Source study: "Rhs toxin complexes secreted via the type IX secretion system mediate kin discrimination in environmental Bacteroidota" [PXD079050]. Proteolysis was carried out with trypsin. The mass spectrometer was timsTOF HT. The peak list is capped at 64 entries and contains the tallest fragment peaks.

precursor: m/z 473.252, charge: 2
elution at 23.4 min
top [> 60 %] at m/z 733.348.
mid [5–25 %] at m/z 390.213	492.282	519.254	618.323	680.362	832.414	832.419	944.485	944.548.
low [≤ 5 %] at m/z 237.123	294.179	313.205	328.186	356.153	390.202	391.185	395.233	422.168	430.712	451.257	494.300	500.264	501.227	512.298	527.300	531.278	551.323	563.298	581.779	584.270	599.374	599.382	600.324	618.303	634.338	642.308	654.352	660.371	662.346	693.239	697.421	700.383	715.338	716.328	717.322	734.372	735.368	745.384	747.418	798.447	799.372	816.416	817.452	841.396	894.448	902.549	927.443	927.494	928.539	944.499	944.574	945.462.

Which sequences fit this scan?
LVDVETNR, 99%

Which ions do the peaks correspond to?
328.186 b3, 390.213 y3, 519.254 y4, 618.323 y5, 715.338 y6-H2O, 716.328 y6-NH3, 733.348 y6, 832.414 y7

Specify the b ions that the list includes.
b3.